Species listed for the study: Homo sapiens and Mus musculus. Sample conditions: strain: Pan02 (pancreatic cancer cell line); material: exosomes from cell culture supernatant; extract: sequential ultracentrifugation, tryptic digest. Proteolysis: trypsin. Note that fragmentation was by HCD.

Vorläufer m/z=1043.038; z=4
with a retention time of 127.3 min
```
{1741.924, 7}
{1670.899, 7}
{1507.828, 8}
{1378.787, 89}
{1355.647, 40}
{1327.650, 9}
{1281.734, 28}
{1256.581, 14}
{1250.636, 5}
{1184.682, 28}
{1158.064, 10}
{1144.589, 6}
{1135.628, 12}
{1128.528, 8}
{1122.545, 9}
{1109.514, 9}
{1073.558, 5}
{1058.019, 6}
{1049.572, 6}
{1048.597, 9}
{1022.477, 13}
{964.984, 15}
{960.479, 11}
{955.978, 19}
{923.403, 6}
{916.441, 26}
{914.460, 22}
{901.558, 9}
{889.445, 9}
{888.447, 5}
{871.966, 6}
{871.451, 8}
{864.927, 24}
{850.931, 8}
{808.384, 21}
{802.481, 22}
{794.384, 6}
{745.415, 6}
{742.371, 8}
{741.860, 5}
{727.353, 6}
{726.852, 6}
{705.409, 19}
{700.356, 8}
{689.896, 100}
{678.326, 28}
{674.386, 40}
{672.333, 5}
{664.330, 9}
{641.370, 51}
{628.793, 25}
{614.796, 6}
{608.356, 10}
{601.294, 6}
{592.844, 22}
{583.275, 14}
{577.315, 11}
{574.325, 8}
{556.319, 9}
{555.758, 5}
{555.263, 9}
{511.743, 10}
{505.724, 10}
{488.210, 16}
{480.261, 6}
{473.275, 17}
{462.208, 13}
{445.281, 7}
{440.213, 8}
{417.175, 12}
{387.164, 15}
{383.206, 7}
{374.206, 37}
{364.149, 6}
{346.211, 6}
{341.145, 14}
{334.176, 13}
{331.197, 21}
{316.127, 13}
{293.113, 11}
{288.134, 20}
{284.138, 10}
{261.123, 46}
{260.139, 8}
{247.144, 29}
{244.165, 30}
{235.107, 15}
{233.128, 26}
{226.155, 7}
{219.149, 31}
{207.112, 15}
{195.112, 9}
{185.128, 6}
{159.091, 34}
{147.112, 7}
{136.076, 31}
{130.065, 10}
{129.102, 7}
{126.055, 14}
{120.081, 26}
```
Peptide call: VFSPGPHGHPDQVPYIVTWEAIAYEPPPWVKPFVSPK
Confidence: almost certain
PTMs: none
Cleavages seen: 25 of 36
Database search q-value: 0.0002
Neutral mass: 4168.123 Da
Order taken from the database: V1-F2, P4-H9, P10-D11, P28-V30, P32-V34
Annotation:
120.081 imm F
129.102 y_1-H2O
136.076 imm Y
147.112 y_1
159.091 imm W
185.128 internal AI
195.112 internal PP
207.112 internal FS-CO
219.149 a_2
226.155 y_2-H2O
233.128 internal PY-CO
235.107 internal FS
244.165 y_2
247.144 b_2
260.139 internal TW-CO
261.123 internal PY
284.138 internal PW
288.134 internal TW
293.113 internal YE
316.127 internal WE
331.197 y_3
334.176 b_3
341.145 internal PDQ
364.149 internal AYE
374.206 internal PYI
383.206 internal PWV
387.164 internal WEA
417.175 internal TWE
440.213 internal PDQV
473.275 internal VPYI
480.261 internal PPWV
488.210 internal TWEA
555.758 b_11-H2O^2+
574.325 internal PYIVT
577.315 internal PPPWV
583.275 internal PGPHGH
592.844 y_10^2+
608.356 internal PPWVK
628.793 b_12^2+
641.370 y_11^2+
674.386 y_6
678.326 b_13^2+
689.896 y_12^2+
705.409 internal PPPWVK
726.852 b_14^2+
727.353 b_14^2+ M+1
745.415 y_13-H2O^2+
802.481 y_7
808.384 b_15^2+
864.927 b_16^2+
888.447 a_9
914.460 b_17^2+
916.441 b_9
955.978 b_18-H2O^2+
964.984 b_18^2+
1058.019 b_19^2+
1122.545 b_20^2+
1128.528 b_11
1158.064 b_21^2+
1184.682 y_10
1256.581 b_12
1281.734 y_11
1327.650 a_13
1355.647 b_13
1378.787 y_12
1507.828 y_13
1670.899 y_14
1741.924 y_15